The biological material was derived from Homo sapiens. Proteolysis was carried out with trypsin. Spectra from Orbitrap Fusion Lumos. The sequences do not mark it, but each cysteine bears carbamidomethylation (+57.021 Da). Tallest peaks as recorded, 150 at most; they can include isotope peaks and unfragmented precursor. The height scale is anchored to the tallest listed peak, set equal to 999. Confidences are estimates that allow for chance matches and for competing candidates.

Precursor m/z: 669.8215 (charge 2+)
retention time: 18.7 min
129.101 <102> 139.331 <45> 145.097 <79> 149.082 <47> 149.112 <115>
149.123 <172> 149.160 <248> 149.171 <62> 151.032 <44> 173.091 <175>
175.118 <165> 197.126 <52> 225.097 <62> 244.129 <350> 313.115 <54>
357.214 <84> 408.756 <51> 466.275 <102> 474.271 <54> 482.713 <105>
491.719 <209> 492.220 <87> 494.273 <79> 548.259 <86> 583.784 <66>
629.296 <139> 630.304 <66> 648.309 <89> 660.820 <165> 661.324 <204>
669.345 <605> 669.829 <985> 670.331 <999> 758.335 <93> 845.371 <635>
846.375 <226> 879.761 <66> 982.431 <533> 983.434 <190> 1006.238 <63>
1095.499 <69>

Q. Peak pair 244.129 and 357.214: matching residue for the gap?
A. The gap equals 113.085 and corresponds to leucine or isoleucine (L/I), which has a residue mass of 113.084.

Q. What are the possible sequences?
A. TAALHSESHTER - 0.99

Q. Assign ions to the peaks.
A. 145.097 = a2+, 173.091 = b2+, 175.118 = y1+, 225.097 = int HS, 244.129 = b3+, 357.214 = b4+, 466.275 = a5+, 482.713 = y8-H2O++, 491.719 = y8++, 492.220 = y8++ isotope, 494.273 = b5+, 548.259 = y9++, 583.784 = y10++, 629.296 = y5+, 630.304 = y5+ isotope, 660.820 = precursor-H2O++, 661.324 = precursor-H2O++ isotope, 758.335 = y6+, 845.371 = y7+, 846.375 = y7+ isotope, 982.431 = y8+, 983.434 = y8+ isotope, 1095.499 = y9+

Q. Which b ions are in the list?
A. b2, b3, b4 and b5.

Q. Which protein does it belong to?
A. Liprin-beta-2 (PPFIBP2, Q8ND30), residues 264 to 275.

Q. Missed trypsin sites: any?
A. It has none.

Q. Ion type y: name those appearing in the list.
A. y1, y5, y6, y7, y8, y9 and y10.